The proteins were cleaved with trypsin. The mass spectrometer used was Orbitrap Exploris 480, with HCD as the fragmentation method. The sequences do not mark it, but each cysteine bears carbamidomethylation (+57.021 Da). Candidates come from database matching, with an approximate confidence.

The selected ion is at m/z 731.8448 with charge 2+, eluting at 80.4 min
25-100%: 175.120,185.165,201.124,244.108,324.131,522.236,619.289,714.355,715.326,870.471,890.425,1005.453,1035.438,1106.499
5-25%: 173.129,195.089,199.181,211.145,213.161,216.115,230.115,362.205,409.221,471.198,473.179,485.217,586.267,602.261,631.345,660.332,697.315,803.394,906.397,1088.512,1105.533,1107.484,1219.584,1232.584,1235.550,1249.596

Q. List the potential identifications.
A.
1) GWITDSGDVELDR | 0.99

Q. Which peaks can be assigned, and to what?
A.
175.120: y1
216.115: a2
244.108: b2
631.345: y5
803.394: y7
890.425: y8
1005.453: y9
1106.499: y10
1219.584: y11

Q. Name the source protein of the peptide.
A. 5'-3' exoribonuclease (A0A8R2C5U4), residues 374 to 386.

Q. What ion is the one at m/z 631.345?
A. At m/z 631.345: y5, corresponding to the last 5 residues (VELDR), charge 1+.

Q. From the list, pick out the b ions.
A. b2.

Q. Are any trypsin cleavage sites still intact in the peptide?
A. Count: 0.